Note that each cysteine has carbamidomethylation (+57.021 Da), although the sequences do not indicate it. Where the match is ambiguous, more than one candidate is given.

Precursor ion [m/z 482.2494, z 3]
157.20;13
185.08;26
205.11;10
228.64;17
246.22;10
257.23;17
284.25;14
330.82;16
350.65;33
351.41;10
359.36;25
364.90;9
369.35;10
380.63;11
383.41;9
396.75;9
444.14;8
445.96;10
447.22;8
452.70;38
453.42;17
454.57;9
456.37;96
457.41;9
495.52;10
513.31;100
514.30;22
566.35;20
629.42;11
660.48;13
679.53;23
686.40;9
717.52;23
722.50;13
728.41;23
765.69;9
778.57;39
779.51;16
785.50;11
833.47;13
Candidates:
#1 VNHDYVGFGPLAR (prob. 0.99)
Formula: C66H97N19O18; Calculated mass: 1443.7259 Da; Precursor error: +0.3 ppm; Explained intensity: 52%; Backbone bonds with an ion: 7 of 12; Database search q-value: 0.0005; Precursor neutral mass: 1443.726 Da
Peak assignments:
157.20;13 y1-H2O
185.08;26 unassigned
205.11;10 unassigned
228.64;17 unassigned
246.22;10 y2
257.23;17 y5²⁺
284.25;14 unassigned
330.82;16 y6²⁺
350.65;33 unassigned
351.41;10 unassigned
359.36;25 y3
364.90;9 b6²⁺
369.35;10 unassigned
380.63;11 unassigned
383.41;9 unassigned
396.75;9 unassigned
444.14;8 unassigned
445.96;10 unassigned
447.22;8 unassigned
452.70;38 unassigned
453.42;17 unassigned
454.57;9 unassigned
456.37;96 y4
457.41;9 y4 iso1
495.52;10 b9²⁺
513.31;100 y5
514.30;22 y5 iso1
566.35;20 unassigned
629.42;11 b5
660.48;13 y6
679.53;23 unassigned
686.40;9 unassigned
717.52;23 y7
722.50;13 unassigned
728.41;23 b6
765.69;9 unassigned
778.57;39 unassigned
779.51;16 unassigned
785.50;11 b7
833.47;13 unassigned

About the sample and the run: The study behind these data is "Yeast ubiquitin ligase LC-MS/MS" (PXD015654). Sample organism: Saccharomyces cerevisiae. Proteolytic enzyme: trypsin. Peptides were fragmented with CID and the spectra were recorded on LTQ Orbitrap Velos. Low-resolution MS/MS; allow 0.5 m/z on fragment masses.